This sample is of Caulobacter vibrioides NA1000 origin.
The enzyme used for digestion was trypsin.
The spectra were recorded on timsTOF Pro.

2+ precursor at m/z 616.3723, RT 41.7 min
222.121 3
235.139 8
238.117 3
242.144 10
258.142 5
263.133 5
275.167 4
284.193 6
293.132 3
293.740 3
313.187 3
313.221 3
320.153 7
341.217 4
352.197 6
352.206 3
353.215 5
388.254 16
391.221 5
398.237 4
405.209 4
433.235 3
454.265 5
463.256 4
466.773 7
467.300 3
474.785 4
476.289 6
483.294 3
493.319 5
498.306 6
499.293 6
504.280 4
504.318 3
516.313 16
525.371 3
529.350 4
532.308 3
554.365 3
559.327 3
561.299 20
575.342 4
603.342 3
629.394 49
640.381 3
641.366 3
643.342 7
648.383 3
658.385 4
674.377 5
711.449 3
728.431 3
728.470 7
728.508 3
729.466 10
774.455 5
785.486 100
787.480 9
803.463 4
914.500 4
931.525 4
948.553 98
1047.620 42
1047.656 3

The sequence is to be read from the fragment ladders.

The uncharged mass of the precursor at m/z 616.3723 (2+) is 1230.730 Da.

y ladder, starting at 19.018 for water plus a proton, read from the C-terminus:
y2 275.167: +256.149 = maybe K + Q; order not shown
y3 388.254: +113.087 = L/I
y4 516.313: +128.059 = Q
y5 629.394: +113.081 = L/I
y6 728.470: +99.076 = V
y7 785.486: +57.016 = G
y8 948.553: +163.067 = Y
y9 1047.620: +99.067 = V
Remaining mass between the last y ion and MH+: 184.12 = maybe A + L/I; order not shown

Reading the b ions from the N-terminus, with a proton (1.007) as the start:
b? 284.193: +283.186 = unidentified residues
b? 504.280: +220.087 = maybe G + Y; order not shown
b? 603.342: +99.062 = V

Putting the steps together: [gap 184.12]VYGVLQL[gap 256.149]. This is not a full sequence. I and L are not distinguished.

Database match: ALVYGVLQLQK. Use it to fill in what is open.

184.12 = AL (calculated 184.121)
256.149 = QK (calculated 256.154)
Peptide mass: 1230.734 Da (calculated).

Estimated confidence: near certain
Peak labels: 275.167 (y2), 388.254 (y3), 516.313 (y4), 629.394 (y5), 728.470 (y6), 785.486 (y7), 948.553 (y8), 474.785 (y8++), 1047.620 (y9), 284.193 (b3), 504.280 (b5), 603.342 (b6), 258.142 (y2-NH3), 499.293 (y4-NH3), 711.449 (y6-NH3), 931.525 (y8-NH3), 476.289 (a5), 341.217 (int. VLQ), 398.237 (int. GVLQ), 483.294 (int. LQLQ)